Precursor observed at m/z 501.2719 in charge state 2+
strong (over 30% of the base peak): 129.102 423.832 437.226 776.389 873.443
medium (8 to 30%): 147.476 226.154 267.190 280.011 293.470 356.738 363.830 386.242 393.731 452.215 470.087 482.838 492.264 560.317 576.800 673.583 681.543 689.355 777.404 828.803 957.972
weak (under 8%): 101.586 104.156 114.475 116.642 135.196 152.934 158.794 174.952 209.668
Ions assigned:
- y5, 560.317
- y6 +E, 689.355
- y7 +S, 776.389
- y8 +P, 873.443
- y8²⁺, 437.226
- b2 +KP, 226.154
- parent-H2O²⁺, 492.264
Best candidate: KPSESVAQR
Confidence: 0.99
Alternatives: none close
Formula: C41H72N14O15; Mass error: -0.9 ppm; Share of listed intensity explained: 41%; Cleavages seen: 4 of 8; Residues whose order the peaks leave open: S5-R9

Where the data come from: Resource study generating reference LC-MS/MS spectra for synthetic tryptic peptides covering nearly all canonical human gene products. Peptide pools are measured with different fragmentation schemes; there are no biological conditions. Experimental condition: run type: standard. Fragmented using HCD. The sample consists of synthetic peptides.